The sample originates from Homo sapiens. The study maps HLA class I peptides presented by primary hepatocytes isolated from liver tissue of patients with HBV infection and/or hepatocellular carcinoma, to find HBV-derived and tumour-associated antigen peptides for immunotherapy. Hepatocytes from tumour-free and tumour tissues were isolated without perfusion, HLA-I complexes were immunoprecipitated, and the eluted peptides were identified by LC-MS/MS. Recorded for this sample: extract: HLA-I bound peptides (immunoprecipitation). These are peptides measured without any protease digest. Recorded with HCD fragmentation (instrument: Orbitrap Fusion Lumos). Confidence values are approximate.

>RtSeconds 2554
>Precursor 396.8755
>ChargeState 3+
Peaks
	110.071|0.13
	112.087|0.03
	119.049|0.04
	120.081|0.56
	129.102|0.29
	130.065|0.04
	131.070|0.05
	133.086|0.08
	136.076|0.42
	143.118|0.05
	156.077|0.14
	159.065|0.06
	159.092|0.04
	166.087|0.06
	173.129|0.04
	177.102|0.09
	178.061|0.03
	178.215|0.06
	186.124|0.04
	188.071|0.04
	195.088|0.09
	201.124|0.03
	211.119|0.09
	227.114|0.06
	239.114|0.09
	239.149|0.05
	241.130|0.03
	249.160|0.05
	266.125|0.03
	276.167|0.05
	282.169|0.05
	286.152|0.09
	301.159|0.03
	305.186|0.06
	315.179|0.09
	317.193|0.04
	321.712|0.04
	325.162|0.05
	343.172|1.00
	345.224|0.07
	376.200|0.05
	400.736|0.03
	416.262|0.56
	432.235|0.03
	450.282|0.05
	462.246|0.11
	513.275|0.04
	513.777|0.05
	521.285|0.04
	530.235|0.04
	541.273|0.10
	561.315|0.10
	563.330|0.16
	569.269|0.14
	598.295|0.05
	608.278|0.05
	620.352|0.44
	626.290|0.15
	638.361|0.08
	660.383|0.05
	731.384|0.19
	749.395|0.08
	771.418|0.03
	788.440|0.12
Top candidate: REGPEGFARAV, 0.99
Elemental formula: C51H81N17O16 | Error: -0.0 ppm | Matched intensity: 55% | Bond coverage: 7 of 10 | Protein: Pyruvate carboxylase, mitochondrial (PC, P11498) | Location: 547-557 | Precursor neutral mass: 1187.605 Da | Order not shown by the fragments: R1-E2, R9-V11
Annotated peaks: 343.172 b(3), 416.262 y(4), 120.081 immonium F, 620.352 y(6), 731.384 y(7)-H2O, 563.330 y(5), 626.290 b(6), 569.269 b(5), 541.273 a(5), 286.152 b(2), 315.179 a(3), 749.395 y(7), 345.224 y(3), 325.162 b(3)-H2O, 608.278 b(6)-H2O, 598.295 a(6), 282.169 y(5)(2+), 432.235 GFAR internal, 112.087 immonium R-NH3